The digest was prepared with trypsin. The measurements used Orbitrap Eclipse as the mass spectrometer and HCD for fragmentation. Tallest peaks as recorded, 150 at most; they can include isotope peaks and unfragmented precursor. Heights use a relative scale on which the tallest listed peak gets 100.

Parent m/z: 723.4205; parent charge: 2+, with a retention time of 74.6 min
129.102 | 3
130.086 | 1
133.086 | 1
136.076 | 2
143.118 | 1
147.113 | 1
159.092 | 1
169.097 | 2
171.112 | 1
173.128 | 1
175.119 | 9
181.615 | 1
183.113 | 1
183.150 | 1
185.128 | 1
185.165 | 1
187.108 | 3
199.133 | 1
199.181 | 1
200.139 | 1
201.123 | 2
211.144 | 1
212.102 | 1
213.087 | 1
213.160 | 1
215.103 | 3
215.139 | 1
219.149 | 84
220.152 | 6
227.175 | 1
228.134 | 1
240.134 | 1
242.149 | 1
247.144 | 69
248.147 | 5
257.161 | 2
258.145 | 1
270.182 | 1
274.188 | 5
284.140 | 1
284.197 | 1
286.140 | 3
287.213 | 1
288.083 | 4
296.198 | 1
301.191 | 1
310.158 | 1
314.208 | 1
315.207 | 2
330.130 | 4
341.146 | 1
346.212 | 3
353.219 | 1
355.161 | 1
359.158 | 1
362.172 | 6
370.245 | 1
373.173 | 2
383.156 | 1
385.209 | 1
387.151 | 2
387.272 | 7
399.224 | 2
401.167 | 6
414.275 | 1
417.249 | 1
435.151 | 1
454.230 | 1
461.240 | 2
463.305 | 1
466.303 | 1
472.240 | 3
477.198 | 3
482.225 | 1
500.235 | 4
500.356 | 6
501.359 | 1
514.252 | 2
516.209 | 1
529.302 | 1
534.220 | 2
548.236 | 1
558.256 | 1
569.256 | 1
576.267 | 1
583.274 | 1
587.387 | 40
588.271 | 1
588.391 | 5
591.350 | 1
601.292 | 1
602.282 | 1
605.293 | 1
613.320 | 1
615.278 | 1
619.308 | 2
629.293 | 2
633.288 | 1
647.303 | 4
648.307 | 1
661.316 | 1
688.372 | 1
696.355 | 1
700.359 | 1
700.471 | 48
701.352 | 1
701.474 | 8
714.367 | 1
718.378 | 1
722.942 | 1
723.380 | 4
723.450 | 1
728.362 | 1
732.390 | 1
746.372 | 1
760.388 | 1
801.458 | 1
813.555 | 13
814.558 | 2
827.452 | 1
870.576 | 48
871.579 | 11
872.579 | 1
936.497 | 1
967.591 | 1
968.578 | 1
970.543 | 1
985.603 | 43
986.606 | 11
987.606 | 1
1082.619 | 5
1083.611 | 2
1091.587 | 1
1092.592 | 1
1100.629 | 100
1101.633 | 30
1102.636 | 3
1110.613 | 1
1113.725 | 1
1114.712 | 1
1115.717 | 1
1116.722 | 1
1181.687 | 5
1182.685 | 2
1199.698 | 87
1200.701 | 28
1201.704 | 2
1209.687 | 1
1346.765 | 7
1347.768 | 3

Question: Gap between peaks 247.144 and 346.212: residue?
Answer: Taking the difference yields 99.068, in agreement with valine (V), residue mass 99.068.

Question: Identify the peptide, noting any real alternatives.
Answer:
  VFVDDGLISLIVR (prob. 0.99)

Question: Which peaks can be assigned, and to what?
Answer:
175.119  y1 +R
274.188  y2 +V
387.272  y3 +I
500.356  y4 +L
587.387  y5 +S
700.471  y6 +I
813.555  y7 +L
870.576  y8 +G
985.603  y9 +D
1100.629  y10 +D
1199.698  y11 +V
1346.765  y12 +F
247.144  b2 +VF
346.212  b3 +V
461.240  b4 +D
576.267  b5 +D
633.288  b6 +G
746.372  b7 +L
257.161  y2-NH3
370.245  y3-NH3
967.591  y9-H2O
968.578  y9-NH3
1082.619  y10-H2O
1181.687  y11-H2O
591.350  y11-H2O^2
558.256  b5-H2O
615.278  b6-H2O
728.362  b7-H2O
219.149  a2
605.293  a6
718.378  a7
143.118  int. GL-CO
171.112  int. GL
173.128  int. IS-CO
183.113  int. IS-H2O
185.165  int. IV-CO
187.108  int. VD-CO
199.181  int. LI-CO
201.123  int. IS
213.160  int. IV
215.103  int. VD
227.175  int. LI
284.197  int. GLI
286.140  int. DGL
288.083  int. DDG
296.198  int. LIS-H2O
314.208  int. LIS
330.130  int. VDD
362.172  int. FVD
387.151  int. VDDG
399.224  int. DGLI
401.167  int. DDGL
477.198  int. FVDD
220.152  a2 isotope
248.147  b2 isotope
501.359  y4 isotope
588.391  y5 isotope
701.474  y6 isotope
814.558  y7 isotope
871.579  y8 isotope
872.579  y8 2nd isotope
986.606  y9 isotope
987.606  y9 2nd isotope
1101.633  y10 isotope
1102.636  y10 2nd isotope
1182.685  y11-H2O isotope
1200.701  y11 isotope
1201.704  y11 2nd isotope
1347.768  y12 isotope

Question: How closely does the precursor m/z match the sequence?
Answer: The error is -1.7 ppm relative to the theoretical m/z of 723.4218.

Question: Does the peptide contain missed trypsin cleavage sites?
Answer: Missed sites: 0.